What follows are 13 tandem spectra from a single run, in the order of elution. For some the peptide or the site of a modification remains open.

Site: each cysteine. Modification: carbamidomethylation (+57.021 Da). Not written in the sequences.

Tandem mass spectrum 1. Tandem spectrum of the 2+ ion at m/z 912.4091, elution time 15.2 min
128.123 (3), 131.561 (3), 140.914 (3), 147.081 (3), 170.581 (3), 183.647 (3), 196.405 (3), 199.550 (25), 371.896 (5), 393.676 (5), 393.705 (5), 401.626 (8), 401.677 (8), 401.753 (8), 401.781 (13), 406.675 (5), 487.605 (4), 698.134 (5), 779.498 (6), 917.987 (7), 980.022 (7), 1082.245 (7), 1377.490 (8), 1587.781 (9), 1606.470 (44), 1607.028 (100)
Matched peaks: no ion series assigned
First choice: not identified

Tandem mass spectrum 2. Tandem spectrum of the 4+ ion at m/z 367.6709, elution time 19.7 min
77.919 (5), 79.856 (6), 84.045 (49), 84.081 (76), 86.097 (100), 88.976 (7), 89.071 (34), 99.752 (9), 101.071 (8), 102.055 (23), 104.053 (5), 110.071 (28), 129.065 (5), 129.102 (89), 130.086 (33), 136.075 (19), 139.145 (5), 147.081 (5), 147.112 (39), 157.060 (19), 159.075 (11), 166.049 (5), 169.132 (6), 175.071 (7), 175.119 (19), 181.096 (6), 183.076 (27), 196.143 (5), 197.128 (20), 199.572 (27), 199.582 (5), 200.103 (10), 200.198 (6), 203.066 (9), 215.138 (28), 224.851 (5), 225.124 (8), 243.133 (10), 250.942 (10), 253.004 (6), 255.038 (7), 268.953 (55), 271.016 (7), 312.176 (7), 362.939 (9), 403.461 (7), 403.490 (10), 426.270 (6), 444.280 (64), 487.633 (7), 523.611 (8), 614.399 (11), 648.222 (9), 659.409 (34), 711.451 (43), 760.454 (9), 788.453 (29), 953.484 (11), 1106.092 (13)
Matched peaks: no ion series assigned
First choice: unidentified

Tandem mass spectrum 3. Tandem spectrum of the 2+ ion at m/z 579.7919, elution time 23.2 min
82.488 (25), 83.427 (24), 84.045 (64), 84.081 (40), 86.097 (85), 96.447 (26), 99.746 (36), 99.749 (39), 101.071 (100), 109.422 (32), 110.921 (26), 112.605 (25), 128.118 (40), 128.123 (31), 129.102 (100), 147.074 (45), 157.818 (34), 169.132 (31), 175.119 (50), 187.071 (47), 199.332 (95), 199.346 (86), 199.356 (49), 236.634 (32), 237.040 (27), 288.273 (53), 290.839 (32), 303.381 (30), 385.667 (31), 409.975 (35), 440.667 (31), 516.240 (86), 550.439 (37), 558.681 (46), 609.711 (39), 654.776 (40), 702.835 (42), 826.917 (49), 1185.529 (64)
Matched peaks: no ion series assigned
First choice: unknown

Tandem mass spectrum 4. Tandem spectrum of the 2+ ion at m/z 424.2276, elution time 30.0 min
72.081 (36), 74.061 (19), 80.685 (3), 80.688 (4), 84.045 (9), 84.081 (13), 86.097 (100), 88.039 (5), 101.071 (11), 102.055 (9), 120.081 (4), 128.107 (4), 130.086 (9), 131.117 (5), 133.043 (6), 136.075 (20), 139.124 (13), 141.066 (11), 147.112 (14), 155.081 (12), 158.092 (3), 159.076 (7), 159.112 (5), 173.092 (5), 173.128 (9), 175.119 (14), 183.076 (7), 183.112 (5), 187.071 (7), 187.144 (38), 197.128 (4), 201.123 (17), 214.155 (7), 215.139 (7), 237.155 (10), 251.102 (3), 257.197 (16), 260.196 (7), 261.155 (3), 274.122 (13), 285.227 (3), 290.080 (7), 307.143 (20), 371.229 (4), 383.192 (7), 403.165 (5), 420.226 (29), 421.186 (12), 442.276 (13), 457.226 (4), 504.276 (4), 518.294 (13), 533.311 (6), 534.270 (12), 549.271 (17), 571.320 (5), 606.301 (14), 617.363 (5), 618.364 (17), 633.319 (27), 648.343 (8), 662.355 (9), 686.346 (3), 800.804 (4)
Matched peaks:
175.119  y1 +R
518.294  y4 +TLE
633.319  y5 +D
215.139  b2 +TL
158.092  y1-NH3
197.128  b2-H2O
74.061  a1
187.144  a2
84.045  immonium E-H2O
86.097  immonium L/I
88.039  immonium D
102.055  immonium E
First choice: TLDTLER, tentative

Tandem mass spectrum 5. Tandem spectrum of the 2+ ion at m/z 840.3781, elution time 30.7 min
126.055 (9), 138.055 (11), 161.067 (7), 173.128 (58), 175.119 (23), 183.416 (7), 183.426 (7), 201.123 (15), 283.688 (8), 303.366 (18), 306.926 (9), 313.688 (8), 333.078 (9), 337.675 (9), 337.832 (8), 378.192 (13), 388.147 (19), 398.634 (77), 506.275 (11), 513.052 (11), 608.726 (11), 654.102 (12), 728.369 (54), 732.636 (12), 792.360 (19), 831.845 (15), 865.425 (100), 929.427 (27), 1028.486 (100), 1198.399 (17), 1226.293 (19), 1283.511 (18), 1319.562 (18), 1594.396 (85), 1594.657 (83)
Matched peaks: no ion series assigned
First choice: unassigned

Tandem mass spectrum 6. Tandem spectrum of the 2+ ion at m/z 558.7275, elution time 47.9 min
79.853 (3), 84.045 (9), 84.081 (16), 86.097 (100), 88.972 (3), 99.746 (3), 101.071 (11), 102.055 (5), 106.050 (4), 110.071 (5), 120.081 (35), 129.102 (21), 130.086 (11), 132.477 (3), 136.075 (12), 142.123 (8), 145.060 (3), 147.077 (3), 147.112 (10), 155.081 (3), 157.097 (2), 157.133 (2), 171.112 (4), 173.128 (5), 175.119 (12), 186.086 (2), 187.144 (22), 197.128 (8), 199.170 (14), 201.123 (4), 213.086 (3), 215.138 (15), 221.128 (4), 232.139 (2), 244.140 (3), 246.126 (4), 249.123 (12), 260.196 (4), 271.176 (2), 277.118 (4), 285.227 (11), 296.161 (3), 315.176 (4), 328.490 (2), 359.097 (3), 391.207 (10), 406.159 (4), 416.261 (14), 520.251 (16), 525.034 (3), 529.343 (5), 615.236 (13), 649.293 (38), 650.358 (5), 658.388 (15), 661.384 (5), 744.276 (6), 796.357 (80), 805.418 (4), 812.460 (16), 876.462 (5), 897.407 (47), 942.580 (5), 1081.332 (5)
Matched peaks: no ion series assigned
First choice: no reliable match

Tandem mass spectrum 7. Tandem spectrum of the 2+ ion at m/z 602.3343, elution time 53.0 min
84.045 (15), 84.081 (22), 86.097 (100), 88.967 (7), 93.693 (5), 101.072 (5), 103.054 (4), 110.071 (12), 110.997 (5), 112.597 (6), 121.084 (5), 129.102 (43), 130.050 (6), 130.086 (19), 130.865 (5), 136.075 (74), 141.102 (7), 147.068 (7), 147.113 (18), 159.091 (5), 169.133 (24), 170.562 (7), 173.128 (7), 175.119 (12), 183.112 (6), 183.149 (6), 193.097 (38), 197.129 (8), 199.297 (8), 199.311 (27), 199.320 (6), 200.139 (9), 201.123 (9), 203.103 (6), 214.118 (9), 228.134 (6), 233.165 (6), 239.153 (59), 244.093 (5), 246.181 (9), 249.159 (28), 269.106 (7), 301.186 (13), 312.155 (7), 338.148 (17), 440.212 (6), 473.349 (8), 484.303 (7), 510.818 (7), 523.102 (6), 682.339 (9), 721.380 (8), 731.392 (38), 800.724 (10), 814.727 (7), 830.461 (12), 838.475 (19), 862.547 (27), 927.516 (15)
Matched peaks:
147.113  y1 +K
246.181  y2 +V
731.392  y6
830.461  y7 +V
927.516  y8 +P
129.102  y1-H2O
130.086  y1-NH3
249.159  a2
312.155  int. PVD
440.212  int. PVDQ
682.339  int. PVDQLE
84.045  immonium E-H2O
84.081  immonium K-NH3
86.097  immonium L/I
101.072  immonium Q
136.075  immonium Y
First choice: LYPVDQLEVK, fairly confident

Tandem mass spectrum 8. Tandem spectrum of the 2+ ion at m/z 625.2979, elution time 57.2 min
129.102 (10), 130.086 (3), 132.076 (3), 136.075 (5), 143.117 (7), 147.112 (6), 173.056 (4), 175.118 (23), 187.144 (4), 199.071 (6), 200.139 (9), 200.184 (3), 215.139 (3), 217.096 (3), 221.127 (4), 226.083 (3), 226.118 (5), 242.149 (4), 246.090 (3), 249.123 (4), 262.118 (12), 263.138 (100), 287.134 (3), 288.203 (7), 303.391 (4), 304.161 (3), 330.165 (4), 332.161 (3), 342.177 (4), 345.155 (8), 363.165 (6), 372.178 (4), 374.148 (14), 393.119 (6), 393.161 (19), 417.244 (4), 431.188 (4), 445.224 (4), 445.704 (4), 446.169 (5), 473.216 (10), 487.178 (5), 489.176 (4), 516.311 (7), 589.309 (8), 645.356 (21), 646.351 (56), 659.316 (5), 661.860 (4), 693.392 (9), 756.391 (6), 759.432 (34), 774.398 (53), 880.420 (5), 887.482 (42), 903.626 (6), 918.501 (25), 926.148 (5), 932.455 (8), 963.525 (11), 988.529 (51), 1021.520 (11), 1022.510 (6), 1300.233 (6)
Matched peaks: no ion series assigned
First choice: unidentified
A peptide near this m/z would explain some peaks: FNTLEEVIER (2+), giving y1 175.118, b2 262.118, y2 304.161, b3 363.165, y3 417.244, y4 516.311, y5 645.356, y6 774.398, y7 887.482, y8 988.529

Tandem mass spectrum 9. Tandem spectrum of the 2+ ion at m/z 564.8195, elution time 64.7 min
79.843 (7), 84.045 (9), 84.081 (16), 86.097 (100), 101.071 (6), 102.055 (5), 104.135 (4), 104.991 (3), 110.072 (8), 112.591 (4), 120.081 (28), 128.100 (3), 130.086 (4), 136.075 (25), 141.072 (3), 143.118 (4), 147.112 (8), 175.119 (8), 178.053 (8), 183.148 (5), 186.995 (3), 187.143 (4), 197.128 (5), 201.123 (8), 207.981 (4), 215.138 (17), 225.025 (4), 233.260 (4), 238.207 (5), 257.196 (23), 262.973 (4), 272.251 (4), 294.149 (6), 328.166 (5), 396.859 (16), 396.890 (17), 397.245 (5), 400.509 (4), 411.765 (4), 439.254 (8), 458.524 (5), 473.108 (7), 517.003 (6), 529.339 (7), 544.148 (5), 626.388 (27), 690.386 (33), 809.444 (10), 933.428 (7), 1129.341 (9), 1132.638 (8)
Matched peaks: no ion series assigned
First choice: unidentified

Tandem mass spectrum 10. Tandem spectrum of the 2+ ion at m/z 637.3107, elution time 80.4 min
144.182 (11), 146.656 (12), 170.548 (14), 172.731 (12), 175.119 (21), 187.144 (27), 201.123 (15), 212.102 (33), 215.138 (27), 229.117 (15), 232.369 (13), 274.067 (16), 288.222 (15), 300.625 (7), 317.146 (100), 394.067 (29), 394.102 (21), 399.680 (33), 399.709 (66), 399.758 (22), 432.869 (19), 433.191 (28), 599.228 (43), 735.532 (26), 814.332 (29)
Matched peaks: no ion series assigned
First choice: none found

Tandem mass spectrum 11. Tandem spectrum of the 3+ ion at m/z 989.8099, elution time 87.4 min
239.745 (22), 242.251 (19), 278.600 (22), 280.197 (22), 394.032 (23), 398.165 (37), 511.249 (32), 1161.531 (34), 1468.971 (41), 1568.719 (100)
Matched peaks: no ion series assigned
First choice: unassigned

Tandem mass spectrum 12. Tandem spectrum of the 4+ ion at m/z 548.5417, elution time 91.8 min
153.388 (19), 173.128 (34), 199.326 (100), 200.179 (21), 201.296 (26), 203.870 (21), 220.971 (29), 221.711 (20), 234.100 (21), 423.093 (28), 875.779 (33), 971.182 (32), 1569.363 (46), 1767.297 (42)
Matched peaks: no ion series assigned
First choice: no reliable match

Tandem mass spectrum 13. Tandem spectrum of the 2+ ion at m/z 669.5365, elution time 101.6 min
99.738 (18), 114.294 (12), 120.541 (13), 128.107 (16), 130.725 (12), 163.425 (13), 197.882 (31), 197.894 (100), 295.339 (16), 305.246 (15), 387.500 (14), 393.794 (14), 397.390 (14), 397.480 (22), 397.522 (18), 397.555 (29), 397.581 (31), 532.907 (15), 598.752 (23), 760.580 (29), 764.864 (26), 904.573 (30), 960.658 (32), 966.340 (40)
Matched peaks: no ion series assigned
First choice: no peptide assigned

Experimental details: Sample species: Schistosoma mansoni. Experimental condition: material: esophageal fragment of adult worm; time: adult, 45 days after mouse infection. Peptides were produced with trypsin as the protease. The data come from Q Exactive HF.